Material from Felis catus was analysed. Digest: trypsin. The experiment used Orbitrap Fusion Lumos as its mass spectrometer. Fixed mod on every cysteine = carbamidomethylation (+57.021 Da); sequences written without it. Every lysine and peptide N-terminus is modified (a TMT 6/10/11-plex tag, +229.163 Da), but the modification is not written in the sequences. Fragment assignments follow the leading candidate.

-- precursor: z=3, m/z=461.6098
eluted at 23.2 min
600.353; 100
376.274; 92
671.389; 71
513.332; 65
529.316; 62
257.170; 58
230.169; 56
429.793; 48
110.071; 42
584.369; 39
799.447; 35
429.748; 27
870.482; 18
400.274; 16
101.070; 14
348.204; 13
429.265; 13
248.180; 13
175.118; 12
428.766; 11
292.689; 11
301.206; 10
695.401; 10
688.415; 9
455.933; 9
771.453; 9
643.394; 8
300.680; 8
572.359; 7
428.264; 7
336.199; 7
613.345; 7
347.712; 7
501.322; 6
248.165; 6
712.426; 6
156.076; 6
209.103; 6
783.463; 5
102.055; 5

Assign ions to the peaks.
{"b4+": 600.35, "y1+": 376.27, "b5+": 671.39, "y2+": 513.33, "b3+": 529.32, "y2++": 257.17, "tag ion": 230.17, "Imm-H": 110.07, "y3+": 584.37, "b6+": 799.45, "b7+": 870.48, "b2+": 400.27, "Imm-Q": 101.07, "y4-NH3++": 348.20, "y3++": 292.69, "b1+": 301.21, "y4-NH3+": 695.40, "precursor-NH3+++": 455.93, "a6+": 771.45, "a5+": 643.39, "a4+": 572.36, "a3+": 501.32, "y4+": 712.43, "AH internal": 209.10, "y5+": 783.46, "Imm-E": 102.06}

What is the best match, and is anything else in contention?
* AVEAAQAHK - 99%

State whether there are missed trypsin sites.
None.

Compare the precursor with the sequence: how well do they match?
The calculated m/z comes out at 461.6101, for an error of -0.6 ppm.